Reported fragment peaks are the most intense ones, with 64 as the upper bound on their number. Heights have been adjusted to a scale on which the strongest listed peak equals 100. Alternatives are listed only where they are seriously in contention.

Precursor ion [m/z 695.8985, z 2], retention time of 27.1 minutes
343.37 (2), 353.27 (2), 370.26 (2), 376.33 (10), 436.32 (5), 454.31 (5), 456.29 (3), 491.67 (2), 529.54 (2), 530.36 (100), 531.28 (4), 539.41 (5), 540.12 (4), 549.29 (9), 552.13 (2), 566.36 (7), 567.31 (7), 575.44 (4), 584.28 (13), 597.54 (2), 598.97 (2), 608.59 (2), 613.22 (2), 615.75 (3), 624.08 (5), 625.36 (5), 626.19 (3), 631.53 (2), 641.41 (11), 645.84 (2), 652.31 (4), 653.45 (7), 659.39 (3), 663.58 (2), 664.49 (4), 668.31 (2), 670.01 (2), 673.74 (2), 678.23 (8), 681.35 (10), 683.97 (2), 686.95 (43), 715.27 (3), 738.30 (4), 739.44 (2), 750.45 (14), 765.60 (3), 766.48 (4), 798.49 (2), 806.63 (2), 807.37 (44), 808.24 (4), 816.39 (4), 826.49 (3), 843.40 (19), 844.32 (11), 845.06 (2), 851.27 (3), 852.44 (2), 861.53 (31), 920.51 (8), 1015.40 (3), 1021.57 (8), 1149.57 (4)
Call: QLQTLGGYPGK[TMT6plex]
Match probability: 99%
Modifications: a TMT 6/10/11-plex tag on K11
Formula: C60[13C]4H104N15[15N]O18
Precursor error: +0.4 ppm
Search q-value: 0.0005
Measured neutral mass: 1389.782 Da
Order not fixed by the main ion series: Q1-L2, G7-Y8, P9-G10
Fragment annotation: 530.36: y3; 807.37: y6; 686.95: parent-H2O(2+); 861.53: b8; 843.40: b8-H2O; 750.45: y5; 584.28: b5; 641.41: b6; 844.32: b8-H2O M+1; 681.35: b7-NH3; 376.33: y1; 920.51: y7; 1021.57: y8; 567.31: b5-NH3; 454.31: b4-NH3; 1149.57: y9; 808.24: y6 M+1; 575.44: y9(2+); 531.28: y3 M+1; 1015.40: b10; 370.26: b3; 353.27: b3-NH3

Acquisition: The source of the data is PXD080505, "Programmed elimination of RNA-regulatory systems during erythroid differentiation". The study's record names Homo sapiens and Mus musculus. Sample details: material: sorted blood reticulocytes; method: TMT multiplexed, SPS-MS3 with FAIMS; fraction: BPRP fraction 03. Proteins were digested with trypsin. Fragmentation type: CID. The fragment scans are low resolution (about ±0.5 m/z).